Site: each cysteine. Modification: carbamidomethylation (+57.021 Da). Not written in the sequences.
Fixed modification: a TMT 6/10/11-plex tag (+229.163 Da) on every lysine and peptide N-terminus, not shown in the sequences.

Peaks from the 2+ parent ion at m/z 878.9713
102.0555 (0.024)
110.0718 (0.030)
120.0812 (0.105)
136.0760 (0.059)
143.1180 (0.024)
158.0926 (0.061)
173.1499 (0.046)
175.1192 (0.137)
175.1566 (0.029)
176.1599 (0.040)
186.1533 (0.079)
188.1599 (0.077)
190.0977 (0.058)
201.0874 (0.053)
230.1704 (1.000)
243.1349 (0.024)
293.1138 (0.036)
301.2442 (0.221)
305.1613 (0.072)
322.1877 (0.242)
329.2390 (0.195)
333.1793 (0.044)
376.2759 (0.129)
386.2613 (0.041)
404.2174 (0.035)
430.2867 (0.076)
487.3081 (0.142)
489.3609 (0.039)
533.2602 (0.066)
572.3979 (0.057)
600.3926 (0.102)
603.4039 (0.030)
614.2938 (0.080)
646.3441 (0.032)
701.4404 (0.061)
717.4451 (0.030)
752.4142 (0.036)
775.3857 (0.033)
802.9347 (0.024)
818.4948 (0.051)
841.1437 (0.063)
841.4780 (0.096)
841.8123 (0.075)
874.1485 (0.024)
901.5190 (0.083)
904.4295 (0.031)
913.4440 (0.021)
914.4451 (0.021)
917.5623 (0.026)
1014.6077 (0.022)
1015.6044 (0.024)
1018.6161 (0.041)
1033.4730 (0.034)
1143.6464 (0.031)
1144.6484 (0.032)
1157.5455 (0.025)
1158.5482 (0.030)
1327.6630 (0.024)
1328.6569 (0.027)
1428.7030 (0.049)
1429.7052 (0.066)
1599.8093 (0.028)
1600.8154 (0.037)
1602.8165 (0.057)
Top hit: VTGLTE[Methyl]GLEYEFR
Confidence in the match: fairly high
PTMs: methylation on E6; Calculated mass: 1755.9246 Da; Explained intensity: 66%; Bonds covered: 11 of 12; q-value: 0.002; Observed mass: 1755.928 Da; Residues whose order the peaks leave open: Y10-E11
Ions assigned: 230.1704 is intact tag, 322.1877 is y2, 301.2442 is a1, 329.2390 is b1, 487.3081 is b3, 175.1192 is y1, 120.0812 is imm. F, 600.3926 is b4, 901.5190 is b7, 614.2938 is y4, 430.2867 is b2, 305.1613 is y2-NH3, 1429.7052 is y12+i, 701.4404 is b5, 158.0926 is y1-NH3, 136.0760 is imm. Y, 572.3979 is a4, 1428.7030 is y12, 1144.6484 is b9+i, 1143.6464 is b9, 1158.5482 is y9+i, 1328.6569 is y11+i, 1157.5455 is y9, 1015.6044 is b8+i, 102.0555 is imm. E, 1327.6630 is y11, 1014.6077 is b8, 914.4451 is y7+i, 913.4440 is y7

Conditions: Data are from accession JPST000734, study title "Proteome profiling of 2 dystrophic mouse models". Organism(s): Mus musculus. The sample: strain: C57BL/6 background; material: tibialis anterior muscle; health: mixed: healthy and Duchenne muscular dystrophy models; time: 16 weeks of age; multiplexed genotypes: wild type, mdx, mdx52 (3 mice each); fraction: IEF fraction 55. The protein sample was treated with trypsin for digestion. Run on Q Exactive, fragmented with HCD.